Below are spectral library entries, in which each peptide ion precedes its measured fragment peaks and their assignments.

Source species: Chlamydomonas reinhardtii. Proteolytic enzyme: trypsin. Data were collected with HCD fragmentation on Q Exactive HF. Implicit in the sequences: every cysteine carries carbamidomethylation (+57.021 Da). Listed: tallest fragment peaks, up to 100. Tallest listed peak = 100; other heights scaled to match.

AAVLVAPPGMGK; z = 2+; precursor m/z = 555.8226
101.071	3	?
102.055	3	?
104.053	5	immonium M
110.072	3	?
115.087	9	a2+
120.081	5	?
126.055	3	?
129.102	9	y1-H2O+
130.086	3	y1-NH3+
133.043	3	?
133.086	2	?
136.075	5	?
141.102	12	?
143.082	19	b2+
143.118	6	?
147.101	3	?
147.113	5	y1+
155.082	4	?
169.097	10	?
171.113	6	?
175.119	5	?
179.049	21	?
181.097	2	?
183.149	2	?
185.165	23	?
187.144	19	?
195.113	2	?
197.129	23	?
204.134	5	y2+
205.098	2	?
207.113	3	?
211.144	3	?
213.159	20	?
215.139	25	?
216.098	2	?
226.119	6	?
242.150	66	b3+
243.133	5	?
248.139	3	?
252.133	3	internal PPG
268.164	3	internal VAP
276.101	78	?
283.139	8	?
284.197	9	internal AVL
285.197	4	?
288.203	3	?
293.654	3	y6++
296.196	2	?
297.154	2	?
312.228	4	internal VLV
313.186	5	?
313.224	3	?
314.207	9	?
323.171	3	internal APPG
327.204	2	?
327.239	8	a4+
335.174	4	y3+
341.218	5	?
343.141	2	internal PGMG
347.138	8	?
354.174	2	?
354.213	7	?
355.234	23	b4+
355.274	2	?
361.154	2	?
381.247	2	internal LVAP
382.208	10	?
383.171	2	?
383.263	2	internal AVLV
385.243	2	?
390.208	3	?
392.195	3	y4+
419.226	2	?
425.251	9	?
426.263	3	?
435.232	4	?
453.244	12	?
454.211	3	?
454.302	4	b5+
458.206	13	?
461.250	6	?
471.239	3	?
489.247	19	y5+
524.283	3	?
545.340	5	?
568.292	11	?
586.301	100	y6+
592.286	3	?
618.357	2	?
639.325	3	?
657.340	38	y7+
659.338	3	?
667.375	3	?
679.318	3	?
692.313	3	?
728.340	3	?
736.339	9	?
756.408	13	y8+
849.417	3	?
869.490	9	y9+
Conf.: near certain

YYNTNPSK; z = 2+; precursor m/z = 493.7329
101.071	7	?
104.053	7	?
110.072	13	?
113.071	2	?
115.087	3	?
119.049	4	?
120.081	6	?
127.050	2	?
127.087	4	?
129.102	33	y1-H2O+
130.086	12	y1-NH3+
136.076	100	immonium Y
143.081	2	?
143.118	7	?
145.060	2	?
147.113	26	y1+
155.081	5	?
158.092	2	?
171.113	6	?
173.056	2	?
173.093	3	?
175.119	13	?
181.096	3	?
182.081	3	?
185.092	2	internal PS
198.088	2	internal NT-H2O
199.109	2	?
200.140	3	?
201.124	2	?
204.135	2	?
207.114	2	?
216.098	7	internal NT
216.134	8	y2-H2O+
218.150	5	?
225.098	6	?
226.120	2	?
226.155	19	?
233.165	8	?
234.145	35	y2+
235.110	8	?
237.134	2	?
246.182	3	?
253.129	7	?
254.152	4	?
260.197	10	?
261.160	6	?
272.172	2	?
274.186	4	?
278.117	2	?
279.661	3	?
296.136	2	?
299.139	23	a2+
313.187	3	y3-H2O+
319.200	2	?
331.198	21	y3+
331.234	3	?
345.177	2	?
348.191	4	?
375.685	2	?
380.201	2	?
381.214	6	?
390.208	2	?
396.191	4	?
399.206	4	?
400.215	2	?
406.230	4	?
409.211	2	?
421.257	5	?
422.239	2	?
428.220	3	?
432.190	3	?
445.239	4	y4+
457.751	5	?
464.775	2	?
469.245	2	?
476.290	4	?
509.278	2	?
546.288	4	y5+
558.314	6	?
563.242	2	?
582.330	2	?
589.306	4	?
631.327	2	?
643.310	4	y6-NH3+
660.330	14	y6+
663.369	2	?
669.364	2	?
686.381	3	?
694.447	2	?
718.350	3	?
720.353	3	?
728.371	5	?
734.402	7	?
735.415	2	?
744.397	2	?
765.467	4	?
817.409	7	?
823.393	6	y7+
843.469	2	?
914.495	10	?
Conf.: near certain

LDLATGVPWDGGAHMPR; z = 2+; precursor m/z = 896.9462
101.071	6	?
110.072	5	immonium H
120.081	4	?
124.835	5	?
124.947	3	?
129.102	9	?
130.066	5	?
133.043	3	?
136.076	17	?
147.102	13	?
147.113	4	?
157.134	3	internal LA-CO
158.093	3	y1-NH3+
159.077	3	internal TG
159.091	19	immonium W
173.093	4	internal AT
173.129	3	?
175.119	21	y1+
183.065	3	?
185.129	5	internal LA
201.124	6	a2+
202.082	3	?
212.103	4	?
215.140	4	?
216.098	3	?
229.118	11	b2+
242.151	3	?
243.109	3	?
249.159	7	?
258.146	3	internal TGV
262.152	3	?
268.167	4	?
272.173	12	y2+
277.155	3	?
300.156	8	internal DLA
301.187	5	?
311.172	3	?
324.193	5	b3-H2O+
329.184	5	internal ATGV
333.189	3	?
342.203	14	b3+
343.146	3	?
343.201	4	internal LATG
347.229	9	?
361.154	4	?
369.176	4	?
383.193	5	?
387.189	3	?
396.253	3	?
397.248	3	?
399.167	3	internal PWD
401.203	3	internal DLAT
403.214	5	y3+
425.205	5	?
426.201	3	?
437.277	6	?
440.212	5	?
442.268	3	?
458.225	4	?
462.257	3	?
467.286	3	?
468.245	3	?
486.255	4	?
538.289	5	?
539.289	6	?
540.274	4	y4+
552.304	4	?
553.301	6	b6-H2O+
557.296	6	?
562.258	11	y10++
571.312	9	b6+
575.319	5	?
585.410	3	?
609.326	4	?
621.322	3	?
624.370	3	?
639.336	5	?
652.370	4	b7-H2O+
690.348	5	?
721.301	3	?
725.351	26	y7+
761.377	5	?
777.387	7	?
840.376	8	y8+
852.346	4	?
889.442	5	?
890.462	4	?
1017.490	3	?
1026.460	3	y9+
1105.503	4	y10-H2O+
1106.487	4	y10-NH3+
1123.510	100	y10+
1131.531	5	?
1205.619	23	?
1222.569	3	y11+
1259.599	3	?
1279.598	12	y12+
1362.677	3	?
1380.659	7	y13+
1381.640	4	?
Conf.: near certain

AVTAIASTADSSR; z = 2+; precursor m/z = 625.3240
100.828	2	?
101.071	1	?
119.082	2	?
119.948	1	?
120.081	2	?
143.118	41	a2+
145.097	9	internal TA-CO
155.082	3	internal TA-H2O
157.134	7	internal AI-CO
158.092	2	y1-NH3+
171.113	39	b2+
173.092	19	internal TA
175.119	9	y1+
183.113	2	internal VT-H2O
185.128	8	internal AI
193.097	3	?
195.077	1	?
197.129	3	?
201.123	2	internal VT
226.120	2	?
226.156	2	?
227.139	5	?
228.135	3	?
230.114	5	?
236.141	1	?
239.176	1	?
240.097	1	?
241.155	3	?
242.113	1	?
242.151	1	?
244.130	2	?
245.125	2	y2-NH3+
254.150	39	b3-H2O+
256.166	3	internal AIA
258.183	1	?
262.153	2	y2+
268.165	2	internal TAI-H2O
271.174	1	?
272.160	29	b3+
272.189	1	?
280.166	2	?
282.144	4	?
286.176	13	internal TAI
297.157	3	?
297.193	7	?
299.173	3	?
315.166	2	?
315.203	4	a4+
325.187	45	b4-H2O+
327.237	1	?
329.219	2	?
331.168	2	?
332.157	2	y3-NH3+
339.202	4	?
340.223	2	?
343.155	1	?
343.198	26	b4+
343.241	1	?
349.183	32	y3+
351.200	1	?
355.196	1	?
357.213	9	internal TAIA
369.213	1	?
396.225	4	?
410.235	2	?
410.282	2	?
411.260	2	?
414.236	2	?
428.243	2	?
428.291	2	?
438.271	4	b5-H2O+
445.225	1	y9-H2O++
447.184	2	y4-NH3+
456.281	5	b5+
464.210	7	y4+
509.308	2	b6-H2O+
527.314	2	b6+
535.248	11	y5+
572.785	1	?
581.296	1	y12-NH3++
618.287	1	y6-H2O+
619.276	1	?
636.295	13	y6+
679.300	1	?
687.305	2	?
705.318	3	y7-H2O+
706.312	2	?
723.195	2	?
723.327	52	y7+
758.345	3	?
759.334	2	?
776.352	7	y8-H2O+
794.364	100	y8+
795.218	1	?
889.433	2	y9-H2O+
907.448	37	y9+
978.484	19	y10+
1022.523	3	?
1079.532	19	y11+
1081.527	3	?
Conf.: near certain

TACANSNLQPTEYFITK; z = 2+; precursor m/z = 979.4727
101.071	13	immonium Q
109.029	13	?
110.785	7	?
117.418	6	?
119.431	6	?
126.055	13	?
127.040	17	?
129.091	13	?
129.102	22	y1-H2O+
131.070	10	?
131.106	11	?
133.043	65	immonium C(cam)
138.055	19	?
141.302	7	?
141.402	8	?
145.049	31	?
147.101	100	?
147.113	26	y1+
159.066	8	?
163.060	26	?
171.102	8	?
173.092	16	b2+
173.128	8	?
182.240	7	?
183.065	14	?
200.104	8	?
201.076	12	?
202.081	12	?
204.085	13	?
219.086	23	?
224.805	15	?
232.074	10	?
242.113	14	?
248.160	27	y2+
255.122	18	?
273.133	8	?
284.196	7	?
286.177	9	?
291.143	21	?
313.151	14	?
313.187	8	?
333.122	19	b3+
346.118	14	internal CAN
361.244	15	y3+
366.138	9	?
383.192	8	?
478.268	9	?
491.217	15	?
508.312	26	y4+
553.262	13	internal EYFI
610.282	8	?
615.318	8	?
620.270	8	?
638.283	11	internal PTEYF
671.373	17	y5+
749.314	8	?
800.406	10	?
905.432	8	?
959.778	9	?
998.516	94	y8+
1000.502	10	?
1109.536	27	?
1353.666	10	?
1479.651	12	?
1626.821	11	?
Conf.: near certain

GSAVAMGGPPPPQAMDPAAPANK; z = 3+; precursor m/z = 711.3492
101.071	11	immonium Q
104.054	18	immonium M
110.072	10	?
125.220	8	?
126.002	9	?
126.055	12	?
126.736	9	?
127.087	16	internal GP-CO
128.538	9	?
129.102	29	y1-H2O+
136.076	18	?
143.118	15	internal AV-CO
147.101	65	?
147.113	23	y1+
154.900	8	?
155.081	13	internal GP
169.097	20	internal PA
171.114	13	internal AV
175.119	18	?
195.111	11	internal PP
198.088	67	b3-H2O+
203.128	11	?
209.104	14	?
212.102	17	internal GGP
213.302	9	?
216.097	47	b3+
218.037	10	?
219.086	11	?
226.119	17	internal PQ
240.133	15	internal PAA
261.157	18	y2+
269.124	20	?
269.158	8	?
283.141	11	internal PAN
284.125	10	internal DPA
287.139	13	?
287.172	29	a4+
291.146	11	?
297.154	14	b4-H2O+
299.136	16	?
309.156	11	internal GGPP
315.168	12	b4+
334.689	26	y7++
335.186	9	?
386.202	17	b5+
394.209	10	internal PPQA
405.461	9	?
412.217	13	y4-NH3+
429.246	100	y4+
499.224	10	b6-H2O+
500.285	25	y5+
631.285	18	b8+
640.273	18	internal PPQAMD
654.828	17	?
668.372	77	y7+
694.338	13	y14-NH3++
737.317	13	?
751.371	17	y15++
783.401	20	y8+
833.383	13	?
834.382	28	?
942.465	17	?
954.329	10	?
986.499	12	?
1210.591	19	y12+
1307.608	13	?
1308.630	15	?
1418.638	15	?
1554.910	10	?
1954.034	12	?
2039.492	15	?
Conf.: near certain